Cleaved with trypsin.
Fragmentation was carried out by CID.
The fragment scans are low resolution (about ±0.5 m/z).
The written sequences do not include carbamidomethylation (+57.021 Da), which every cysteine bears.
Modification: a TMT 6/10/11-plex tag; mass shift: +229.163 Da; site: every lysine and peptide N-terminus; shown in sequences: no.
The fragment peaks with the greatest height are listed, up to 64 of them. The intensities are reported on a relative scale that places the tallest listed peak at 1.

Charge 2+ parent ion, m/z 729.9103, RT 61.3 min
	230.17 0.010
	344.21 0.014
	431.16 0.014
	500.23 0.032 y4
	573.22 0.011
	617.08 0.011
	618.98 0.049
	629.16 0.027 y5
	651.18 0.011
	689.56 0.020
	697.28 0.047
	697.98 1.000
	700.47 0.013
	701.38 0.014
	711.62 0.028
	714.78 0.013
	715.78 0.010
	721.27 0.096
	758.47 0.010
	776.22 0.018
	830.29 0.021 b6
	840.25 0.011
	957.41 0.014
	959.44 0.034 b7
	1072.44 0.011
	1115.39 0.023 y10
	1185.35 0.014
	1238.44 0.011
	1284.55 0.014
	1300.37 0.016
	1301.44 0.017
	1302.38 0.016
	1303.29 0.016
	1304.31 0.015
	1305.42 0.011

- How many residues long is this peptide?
  It has 11 residues.

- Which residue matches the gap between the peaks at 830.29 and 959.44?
  Observed 129.15, residue mass 129.04, matched to glutamate (E).

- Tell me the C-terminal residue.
  Arginine (R)

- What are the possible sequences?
  NSAAQEELLVR - 99%

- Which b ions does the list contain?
  b6 and b7.